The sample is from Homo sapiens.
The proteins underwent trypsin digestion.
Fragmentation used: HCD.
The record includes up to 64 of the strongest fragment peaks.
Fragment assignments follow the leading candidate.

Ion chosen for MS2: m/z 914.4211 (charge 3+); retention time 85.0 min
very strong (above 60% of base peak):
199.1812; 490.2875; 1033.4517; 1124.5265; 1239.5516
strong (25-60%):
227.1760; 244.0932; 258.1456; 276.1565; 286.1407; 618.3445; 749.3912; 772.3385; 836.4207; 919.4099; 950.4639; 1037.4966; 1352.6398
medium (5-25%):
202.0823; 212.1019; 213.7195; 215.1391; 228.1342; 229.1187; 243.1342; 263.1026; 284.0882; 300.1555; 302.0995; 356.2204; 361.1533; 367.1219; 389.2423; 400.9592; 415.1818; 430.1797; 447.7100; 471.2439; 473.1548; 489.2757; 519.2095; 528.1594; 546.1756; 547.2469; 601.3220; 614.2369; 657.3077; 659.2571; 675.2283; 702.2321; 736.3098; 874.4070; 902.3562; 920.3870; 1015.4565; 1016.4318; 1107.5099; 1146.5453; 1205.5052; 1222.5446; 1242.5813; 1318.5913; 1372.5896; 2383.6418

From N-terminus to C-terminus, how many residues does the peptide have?
Number of residues: 25.

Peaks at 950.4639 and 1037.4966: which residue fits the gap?
The separation is 87.0327, consistent with serine (S) at residue mass 87.0320.

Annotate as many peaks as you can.
y2+	276.16
y3+	389.24
y4+	490.29
y5+	618.34
y6+	749.39
y7+	836.42
y8+	950.46
y9+	1037.50
y10+	1124.53
y11+	1239.55
y12+	1352.64
y20++	1107.51
b2+	227.18
b3+	356.22
b4+	471.24
b6+	657.31
b7+	772.34
b8+	919.41
b9+	1033.45
b10+	1146.55
b12+	1318.59
y2-H2O+	258.15
y5-NH3+	601.32
y11-NH3+	1222.54
b9-H2O+	1015.46
b9-NH3+	1016.43
b13-NH3+	1372.59
a2+	199.18
int SN	202.08
int TI	215.14
int NL	228.13
int LD	229.12
int LE	243.13
int GDA	244.09
int DF	263.10
int EDG-H2O	284.09
int LGD	286.14
int DAL	300.16
int EDG	302.10
int MQT	361.15
int LEDG	415.18

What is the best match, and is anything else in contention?
LLEDGEDFNLGDALDSSNSMQTIQ(deam)K - confident

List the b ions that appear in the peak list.
b2, b3, b4, b6, b7, b8, b9, b10 and b12.